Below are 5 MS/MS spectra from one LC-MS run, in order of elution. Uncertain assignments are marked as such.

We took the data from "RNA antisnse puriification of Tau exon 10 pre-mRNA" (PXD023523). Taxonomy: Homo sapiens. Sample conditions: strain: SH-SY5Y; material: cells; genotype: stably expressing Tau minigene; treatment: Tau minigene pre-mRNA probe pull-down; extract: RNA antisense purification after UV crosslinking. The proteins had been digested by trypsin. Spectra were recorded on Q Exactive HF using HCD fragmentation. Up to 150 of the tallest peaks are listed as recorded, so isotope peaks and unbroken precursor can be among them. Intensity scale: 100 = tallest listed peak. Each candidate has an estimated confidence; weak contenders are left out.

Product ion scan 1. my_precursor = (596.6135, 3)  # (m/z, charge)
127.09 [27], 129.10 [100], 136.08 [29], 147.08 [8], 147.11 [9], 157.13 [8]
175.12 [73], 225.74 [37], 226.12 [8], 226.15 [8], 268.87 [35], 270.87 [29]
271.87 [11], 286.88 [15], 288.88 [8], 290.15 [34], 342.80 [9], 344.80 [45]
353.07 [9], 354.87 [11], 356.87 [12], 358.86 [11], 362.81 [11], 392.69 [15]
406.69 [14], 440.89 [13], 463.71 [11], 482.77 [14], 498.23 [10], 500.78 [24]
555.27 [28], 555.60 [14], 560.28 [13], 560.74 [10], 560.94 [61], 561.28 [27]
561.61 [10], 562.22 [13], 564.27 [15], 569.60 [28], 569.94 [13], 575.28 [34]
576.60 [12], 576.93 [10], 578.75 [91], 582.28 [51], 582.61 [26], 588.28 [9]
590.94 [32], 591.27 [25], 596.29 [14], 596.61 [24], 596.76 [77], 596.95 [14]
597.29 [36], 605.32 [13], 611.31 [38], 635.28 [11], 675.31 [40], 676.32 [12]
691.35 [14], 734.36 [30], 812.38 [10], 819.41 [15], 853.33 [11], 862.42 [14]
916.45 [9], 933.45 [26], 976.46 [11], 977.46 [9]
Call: RM(+15.99)EELHNQEMQK(+43.01)R - 0.85
Peak identities: 175.12 y1, 406.69 b6²⁺, 463.71 b7²⁺, 498.23 b4-CH4SO, 562.22 b4, 575.28 precursor-CH4SO³⁺, 588.28 y4-NH3, 590.94 precursor-NH3³⁺, 591.27 precursor-NH3³⁺ 13C, 596.61 precursor³⁺, 596.95 precursor³⁺ 13C, 605.32 y4, 611.31 b5-CH4SO, 675.31 b5, 676.32 b5 13C, 734.36 y5, 812.38 b6, 862.42 y6, 976.46 y7, 977.46 y7 13C

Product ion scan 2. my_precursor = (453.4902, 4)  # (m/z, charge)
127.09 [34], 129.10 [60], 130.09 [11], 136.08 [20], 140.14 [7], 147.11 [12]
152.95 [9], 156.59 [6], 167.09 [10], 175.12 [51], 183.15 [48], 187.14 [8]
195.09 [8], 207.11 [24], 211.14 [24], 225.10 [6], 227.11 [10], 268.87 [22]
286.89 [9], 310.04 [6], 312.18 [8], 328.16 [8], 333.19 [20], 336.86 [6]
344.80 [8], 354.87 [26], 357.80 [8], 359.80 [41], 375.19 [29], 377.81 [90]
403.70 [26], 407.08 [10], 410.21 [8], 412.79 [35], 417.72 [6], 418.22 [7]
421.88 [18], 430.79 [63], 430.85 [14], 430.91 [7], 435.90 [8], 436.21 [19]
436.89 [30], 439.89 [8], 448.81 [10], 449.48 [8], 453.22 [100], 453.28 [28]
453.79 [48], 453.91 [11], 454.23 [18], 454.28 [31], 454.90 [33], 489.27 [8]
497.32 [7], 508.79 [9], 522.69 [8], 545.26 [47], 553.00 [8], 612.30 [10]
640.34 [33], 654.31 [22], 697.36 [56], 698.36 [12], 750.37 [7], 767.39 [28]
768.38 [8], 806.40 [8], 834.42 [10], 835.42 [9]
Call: SRPLAN(+0.98)GHPILNNNHR - 0.85
Peak identities: 156.59 y2²⁺, 175.12 y1, 227.11 b2-NH3, 312.18 y2, 417.72 b8²⁺, 489.27 y8²⁺, 640.34 b6, 654.31 y5, 697.36 b7, 698.36 b7 13C, 750.37 y6-NH3, 767.39 y6, 834.42 b8, 835.42 b8 13C

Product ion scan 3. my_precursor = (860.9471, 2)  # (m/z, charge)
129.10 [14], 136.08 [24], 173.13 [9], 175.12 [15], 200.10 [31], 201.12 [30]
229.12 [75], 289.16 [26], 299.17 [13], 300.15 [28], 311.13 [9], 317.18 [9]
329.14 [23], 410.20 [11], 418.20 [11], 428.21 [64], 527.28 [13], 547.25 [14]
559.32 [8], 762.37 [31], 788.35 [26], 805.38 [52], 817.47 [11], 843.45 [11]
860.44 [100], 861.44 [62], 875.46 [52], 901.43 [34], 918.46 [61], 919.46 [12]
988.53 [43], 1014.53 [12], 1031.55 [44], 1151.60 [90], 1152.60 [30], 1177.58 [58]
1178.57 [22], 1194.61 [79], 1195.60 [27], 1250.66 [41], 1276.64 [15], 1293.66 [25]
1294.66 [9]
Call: VEAQVYILSK(+43.01)EEGGR - 0.90
Peak identities: 136.08 immonium Y, 175.12 y1, 200.10 int. AQ, 201.12 a2, 229.12 b2, 289.16 y3, 299.17 int. AQV, 300.15 b3, 311.13 int. EAQ-H2O, 329.14 int. EAQ, 410.20 b4-H2O, 418.20 y4, 428.21 b4, 527.28 b5, 547.25 y5, 788.35 y7-NH3, 805.38 y7, 901.43 y8-NH3, 918.46 y8, 919.46 y8 13C, 1014.53 y9-NH3, 1031.55 y9, 1177.58 y10-NH3, 1178.57 y10-NH3 13C, 1194.61 y10, 1276.64 y11-NH3, 1293.66 y11, 1294.66 y11 13C

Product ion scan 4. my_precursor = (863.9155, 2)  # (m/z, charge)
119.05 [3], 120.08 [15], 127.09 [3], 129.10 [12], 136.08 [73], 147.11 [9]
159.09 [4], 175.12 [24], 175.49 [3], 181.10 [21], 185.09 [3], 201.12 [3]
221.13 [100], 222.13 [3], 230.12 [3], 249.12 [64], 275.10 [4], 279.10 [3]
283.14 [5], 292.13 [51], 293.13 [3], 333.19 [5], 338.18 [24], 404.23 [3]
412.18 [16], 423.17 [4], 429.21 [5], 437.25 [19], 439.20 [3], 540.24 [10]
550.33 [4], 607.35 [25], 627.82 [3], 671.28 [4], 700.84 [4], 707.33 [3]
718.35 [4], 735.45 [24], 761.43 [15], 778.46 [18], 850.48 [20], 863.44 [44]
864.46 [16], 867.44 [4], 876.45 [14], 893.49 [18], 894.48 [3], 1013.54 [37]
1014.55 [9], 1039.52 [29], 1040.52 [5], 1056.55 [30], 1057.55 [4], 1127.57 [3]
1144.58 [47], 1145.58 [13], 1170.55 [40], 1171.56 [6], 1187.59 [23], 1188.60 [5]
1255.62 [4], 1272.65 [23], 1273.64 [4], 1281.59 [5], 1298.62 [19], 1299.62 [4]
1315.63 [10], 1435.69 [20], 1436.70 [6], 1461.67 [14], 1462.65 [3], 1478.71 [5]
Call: TFYQMYDK(+43.01)GLVYR - 0.90
Peak identities: 120.08 immonium F, 136.08 immonium Y, 175.12 y1, 221.13 a2, 222.13 a2 13C, 249.12 b2, 279.10 int. YD, 292.13 int. YQ, 293.13 int. YQ 13C, 338.18 y2, 412.18 b3, 423.17 int. YQM, 437.25 y3, 439.20 int. FYQ, 540.24 b4, 550.33 y4, 607.35 y5, 671.28 b5, 761.43 y6-NH3, 778.46 y6, 876.45 y7-NH3, 893.49 y7, 1039.52 y8-NH3, 1040.52 y8-NH3 13C, 1056.55 y8, 1057.55 y8 13C, 1170.55 y9-NH3, 1171.56 y9-NH3 13C, 1187.59 y9, 1188.60 y9 13C, 1298.62 y10-NH3, 1299.62 y10-NH3 13C, 1315.63 y10, 1461.67 y11-NH3, 1478.71 y11

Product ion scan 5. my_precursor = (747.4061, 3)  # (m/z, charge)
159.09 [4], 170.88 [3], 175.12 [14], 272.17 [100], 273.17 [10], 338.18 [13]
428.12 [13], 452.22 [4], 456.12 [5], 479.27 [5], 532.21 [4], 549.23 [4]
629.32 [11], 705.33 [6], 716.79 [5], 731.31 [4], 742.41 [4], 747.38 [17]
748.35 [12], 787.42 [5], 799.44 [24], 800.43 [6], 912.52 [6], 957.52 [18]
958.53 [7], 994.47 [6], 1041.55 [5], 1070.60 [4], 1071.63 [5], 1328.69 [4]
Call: RPFTK(+43.01)NLGLEELGIELDPR - 0.80; alternatively (+43.01)-RPFTKNLGLEELGIELDPR - 0.10
Peak identities for the first candidate: 175.12 y1, 272.17 y2, 273.17 y2 13C, 479.27 b8²⁺, 629.32 y5, 742.41 y6, 787.42 b6, 799.44 y7, 912.52 y8, 957.52 b8, 958.53 b8 13C, 1041.55 y9, 1070.60 b9, 1328.69 b11